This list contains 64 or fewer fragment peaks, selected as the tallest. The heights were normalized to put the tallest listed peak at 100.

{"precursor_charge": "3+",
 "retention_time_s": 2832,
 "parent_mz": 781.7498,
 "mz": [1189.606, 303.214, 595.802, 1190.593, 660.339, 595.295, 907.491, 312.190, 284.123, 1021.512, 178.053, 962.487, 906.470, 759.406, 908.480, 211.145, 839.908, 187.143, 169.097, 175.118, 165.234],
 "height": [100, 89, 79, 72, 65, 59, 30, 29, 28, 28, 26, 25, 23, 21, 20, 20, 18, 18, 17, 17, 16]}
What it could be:
  TPLLQLTSATGAPADFVANGDKR (prob. 90%)
Elemental formula: C102H167N29O34
Precursor mass error: +1.9 ppm
Intensity explained: 72%
Cleavages seen: 8 of 22
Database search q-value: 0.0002
Protein's organism: Amycolatopsis mediterranei
Neutral mass: 2342.228 Da
Fragment annotation: 169.097: internal AP, 175.118: y1, 211.145: internal PL, 284.123: internal PAD, 303.214: y2, 312.190: b3, 595.295: y11++, 595.802: y11++ iso1, 660.339: y6, 759.406: y7, 906.470: y8, 1021.512: y9, 1189.606: y11

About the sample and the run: The origin of the sample is Amycolatopsis mediterranei S699. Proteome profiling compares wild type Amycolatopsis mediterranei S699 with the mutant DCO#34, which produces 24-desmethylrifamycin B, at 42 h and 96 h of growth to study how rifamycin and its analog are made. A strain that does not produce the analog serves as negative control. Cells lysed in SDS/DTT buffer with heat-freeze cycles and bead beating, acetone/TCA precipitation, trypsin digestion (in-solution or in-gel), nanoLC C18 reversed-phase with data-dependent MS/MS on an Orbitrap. Conditions of this sample: material: cells. enzyme=trypsin. The instrument was Q Exactive.